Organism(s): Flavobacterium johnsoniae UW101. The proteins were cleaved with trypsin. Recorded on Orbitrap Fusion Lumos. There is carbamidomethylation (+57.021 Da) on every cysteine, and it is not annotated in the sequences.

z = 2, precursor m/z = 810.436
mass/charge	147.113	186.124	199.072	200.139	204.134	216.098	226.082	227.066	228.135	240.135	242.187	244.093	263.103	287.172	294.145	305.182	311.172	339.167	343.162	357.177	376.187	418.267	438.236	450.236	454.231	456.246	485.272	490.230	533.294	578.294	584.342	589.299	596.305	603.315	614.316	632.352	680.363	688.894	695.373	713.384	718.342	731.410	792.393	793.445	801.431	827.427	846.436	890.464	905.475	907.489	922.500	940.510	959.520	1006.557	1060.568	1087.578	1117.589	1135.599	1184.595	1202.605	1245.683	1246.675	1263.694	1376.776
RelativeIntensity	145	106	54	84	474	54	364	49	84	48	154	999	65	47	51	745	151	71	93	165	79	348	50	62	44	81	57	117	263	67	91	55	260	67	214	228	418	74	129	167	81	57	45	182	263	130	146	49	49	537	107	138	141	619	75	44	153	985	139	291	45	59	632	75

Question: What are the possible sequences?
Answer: ENIKEVNIFDITGK
Conf.: secure

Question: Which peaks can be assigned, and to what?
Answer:
| m/z | ion |
|---|---|
| 147.11 | y_1 |
| 186.12 | y_2-H2O |
| 200.14 | int(NI-CO) |
| 204.13 | y_2 |
| 216.10 | a_2 |
| 226.08 | b_2-H2O |
| 227.07 | b_2-NH3 |
| 228.14 | int(NI) |
| 242.19 | int(IK) |
| 244.09 | b_2 |
| 263.10 | int(FD) |
| 287.17 | y_3-H2O |
| 305.18 | y_3 |
| 339.17 | b_3-H2O |
| 343.16 | int(EVN) |
| 357.18 | b_3 |
| 376.19 | int(IFD) |
| 418.27 | y_4 |
| 456.25 | int(EVNI) |
| 485.27 | b_4 |
| 490.23 | int(NIFD) |
| 533.29 | y_5 |
| 596.31 | b_5-H2O |
| 614.32 | b_5 |
| 632.35 | y_11++ |
| 680.36 | y_6 |
| 688.89 | y_12++ |
| 695.37 | b_6-H2O |
| 713.38 | b_6 |
| 793.45 | y_7 |
| 801.43 | p-H2O++ |
| 827.43 | b_7 |
| 890.46 | y_8-NH3 |
| 907.49 | y_8 |
| 922.50 | b_8-H2O |
| 940.51 | b_8 |
| 1006.56 | y_9 |
| 1087.58 | b_9 |
| 1117.59 | y_10-H2O |
| 1135.60 | y_10 |
| 1184.60 | b_10-H2O |
| 1202.61 | b_10 |
| 1245.68 | y_11-H2O |
| 1246.68 | y_11-NH3 |
| 1263.69 | y_11 |
| 1376.78 | y_12 |

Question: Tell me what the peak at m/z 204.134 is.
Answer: Peak m/z 204.134 -> y_2: the last 2 residues (GK), charge 1+.

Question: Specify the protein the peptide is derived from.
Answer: RemA (remA, A5FLS4), residues 1379 to 1392; it is shared, with other genes numbering 1.